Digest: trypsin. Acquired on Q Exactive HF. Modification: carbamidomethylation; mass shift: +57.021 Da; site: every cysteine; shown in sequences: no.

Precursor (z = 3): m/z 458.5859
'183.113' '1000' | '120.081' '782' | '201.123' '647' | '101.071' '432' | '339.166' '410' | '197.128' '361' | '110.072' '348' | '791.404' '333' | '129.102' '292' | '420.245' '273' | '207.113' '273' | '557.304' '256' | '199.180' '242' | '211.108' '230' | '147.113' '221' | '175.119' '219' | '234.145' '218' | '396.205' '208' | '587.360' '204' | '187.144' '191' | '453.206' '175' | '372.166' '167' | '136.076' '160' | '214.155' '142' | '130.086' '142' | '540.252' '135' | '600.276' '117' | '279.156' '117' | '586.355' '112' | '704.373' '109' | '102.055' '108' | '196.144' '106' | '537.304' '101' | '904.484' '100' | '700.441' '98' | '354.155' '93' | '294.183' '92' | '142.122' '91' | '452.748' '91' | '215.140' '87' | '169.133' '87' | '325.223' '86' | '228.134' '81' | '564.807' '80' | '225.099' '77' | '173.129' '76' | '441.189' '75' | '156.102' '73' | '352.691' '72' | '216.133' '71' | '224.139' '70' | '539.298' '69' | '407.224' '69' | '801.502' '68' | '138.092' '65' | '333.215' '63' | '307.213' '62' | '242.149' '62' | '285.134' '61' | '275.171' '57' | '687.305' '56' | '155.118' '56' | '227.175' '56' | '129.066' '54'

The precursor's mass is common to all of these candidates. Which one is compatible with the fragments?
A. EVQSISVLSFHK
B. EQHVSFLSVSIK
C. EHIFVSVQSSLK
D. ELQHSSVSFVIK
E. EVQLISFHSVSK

Choose E, EVQLISFHSVSK.

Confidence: near certain, 99%
Assignments:
- 147.113: y1 +K
- 234.145: y2 +S
- 333.215: y3 +V
- 420.245: y4 +S
- 557.304: y5 +H
- 279.156: y5(2+)
- 704.373: y6 +F
- 352.691: y6(2+)
- 791.404: y7 +S
- 396.205: y7(2+)
- 904.484: y8 +I
- 452.748: y8(2+)
- 129.102: y1-H2O
- 130.086: y1-NH3
- 216.133: y2-H2O
- 539.298: y5-H2O
- 564.807: y10-NH3(2+)
- 211.108: b2-H2O
- 339.166: b3-H2O
- 102.055: a1
- 201.123: a2
- 199.180: internal LI-CO
- 214.155: internal QL-CO
- 225.099: internal HS
- 227.175: internal LI
- 228.134: internal VQ
- 242.149: internal QL
- 285.134: internal FH
- 354.155: internal SFH-H2O
- 372.166: internal SFH
- 101.071: imm. Q
- 110.072: imm. H
- 120.081: imm. F
Probable second peptide in the scan: KPVPDFSFYDR, 3+, precursor 457.56. Ions: y1 175.119, b3 325.223, y3 453.206, b5 537.304, y4 600.276, y5 687.305